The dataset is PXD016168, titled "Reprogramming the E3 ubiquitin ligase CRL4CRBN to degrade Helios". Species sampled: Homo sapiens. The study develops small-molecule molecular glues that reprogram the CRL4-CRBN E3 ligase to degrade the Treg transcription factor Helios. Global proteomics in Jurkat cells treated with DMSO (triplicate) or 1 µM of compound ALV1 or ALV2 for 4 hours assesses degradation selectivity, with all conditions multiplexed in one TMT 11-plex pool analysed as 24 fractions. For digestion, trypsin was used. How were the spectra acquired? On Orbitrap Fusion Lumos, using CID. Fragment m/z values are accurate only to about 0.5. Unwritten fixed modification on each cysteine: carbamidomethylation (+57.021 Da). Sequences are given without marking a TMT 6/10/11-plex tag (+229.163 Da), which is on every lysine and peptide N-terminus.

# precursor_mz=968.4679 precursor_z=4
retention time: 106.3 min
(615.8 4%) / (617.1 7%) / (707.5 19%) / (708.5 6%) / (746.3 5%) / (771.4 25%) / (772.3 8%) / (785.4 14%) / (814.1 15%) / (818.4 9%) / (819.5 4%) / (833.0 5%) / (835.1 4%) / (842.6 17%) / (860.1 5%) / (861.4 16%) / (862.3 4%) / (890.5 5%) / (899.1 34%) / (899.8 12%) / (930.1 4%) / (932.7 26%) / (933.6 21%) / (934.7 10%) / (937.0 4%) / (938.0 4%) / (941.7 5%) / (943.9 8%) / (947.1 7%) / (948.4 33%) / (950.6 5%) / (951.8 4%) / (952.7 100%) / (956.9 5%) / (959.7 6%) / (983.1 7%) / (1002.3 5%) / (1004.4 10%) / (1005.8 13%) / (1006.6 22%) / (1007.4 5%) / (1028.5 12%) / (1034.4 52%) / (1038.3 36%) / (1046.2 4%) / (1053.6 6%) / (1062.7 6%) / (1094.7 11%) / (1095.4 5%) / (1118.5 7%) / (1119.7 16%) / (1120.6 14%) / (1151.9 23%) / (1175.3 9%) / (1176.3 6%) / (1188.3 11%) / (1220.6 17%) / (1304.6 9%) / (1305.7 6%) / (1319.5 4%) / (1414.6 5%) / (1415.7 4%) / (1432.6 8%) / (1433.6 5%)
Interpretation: EEEEDGQEGSIHNLPLVTSQRPFYDGPM[+15.9949]PTPR (prob. 99%)
Mass error: +1.4 ppm
Share of listed intensity explained: 40%
Bond coverage: 9 of 31
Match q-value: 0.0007
Source protein: WD repeat and HMG-box DNA-binding protein 1 (WDHD1, O75717)
Location: 398-429
Ions assigned: 1034.4 b25+++, 1038.3 y18++, 899.1 b14++, 771.4 y7, 1151.9 y20++, 1220.6 y21++, 842.6 b13++, 861.4 b5, 814.1 y21+++, 785.4 b12++, 899.8 y24+++, 1094.7 y19++, 1004.4 y27+++ or b16++, 1175.3 b8, 772.3 y7 isotope, 1176.3 b8 isotope, 1414.6 b11-H2O, 746.3 b4, 1319.5 b10, 862.3 b5 isotope